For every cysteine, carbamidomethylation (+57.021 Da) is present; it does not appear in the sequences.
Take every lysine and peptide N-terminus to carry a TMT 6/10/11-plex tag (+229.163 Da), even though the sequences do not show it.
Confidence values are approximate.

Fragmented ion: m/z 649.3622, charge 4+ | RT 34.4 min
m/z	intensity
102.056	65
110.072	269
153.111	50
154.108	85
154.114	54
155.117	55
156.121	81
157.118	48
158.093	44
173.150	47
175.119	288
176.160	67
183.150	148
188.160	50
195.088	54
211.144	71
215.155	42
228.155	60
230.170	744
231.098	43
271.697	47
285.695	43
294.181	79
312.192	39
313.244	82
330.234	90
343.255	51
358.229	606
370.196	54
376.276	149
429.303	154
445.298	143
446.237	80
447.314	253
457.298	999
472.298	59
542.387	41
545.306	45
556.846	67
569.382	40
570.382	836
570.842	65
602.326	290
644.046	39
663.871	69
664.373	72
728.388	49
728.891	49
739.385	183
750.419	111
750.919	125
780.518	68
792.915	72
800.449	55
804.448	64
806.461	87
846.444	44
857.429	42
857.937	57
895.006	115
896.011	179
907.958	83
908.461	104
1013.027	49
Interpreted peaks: 175.119 (y1), 446.237 (y4), 545.306 (y5), 602.326 (y6), 739.385 (y7), 370.196 (y7^2), 663.871 (y10^2), 728.388 (y11^2), 792.915 (y12^2), 857.429 (y13^2), 907.958 (y14^2), 1013.027 (y16^2), 358.229 (b1), 457.298 (b2), 570.382 (b3), 780.518 (b5), 158.093 (y1-NH3), 330.234 (a1), 429.303 (a2), 542.387 (a3), 183.150 (internal-IP-CO), 195.088 (internal-HG), 211.144 (internal-IP), 231.098 (internal-TE), 294.181 (internal-PLT-H2O), 312.192 (internal-PLT), 102.056 (Imm-E), 110.072 (Imm-H), 230.170 (whole tag), 664.373 (y10^2 iso1), 728.891 (y11^2 iso1), 857.937 (y13^2 iso1), 908.461 (y14^2 iso1)
Rank 1: QVIPLTEEEKTEHGVAAER (prob. 99%)
Modified residues: only the fixed ones; Error: +3.1 ppm; Share of listed intensity explained: 71%; From protein: Acyl-coenzyme A thioesterase 11 (Acot11, Q8VHQ9); Protein positions: 164-182; Organism: Mus musculus; Neutral mass: 2593.420 Da; Residues whose order the peaks leave open: P4-L5, K10-E12, A16-E18

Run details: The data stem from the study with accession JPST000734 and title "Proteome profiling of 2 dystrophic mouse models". The sample was obtained from Mus musculus. The sample: strain: C57BL/6 background; material: tibialis anterior muscle; health: mixed: healthy and Duchenne muscular dystrophy models; time: 16 weeks of age; multiplexed genotypes: wild type, mdx, mdx52 (3 mice each); fraction: IEF fraction 63. Digestion enzyme: trypsin. Which instrument and fragmentation? Q Exactive and HCD.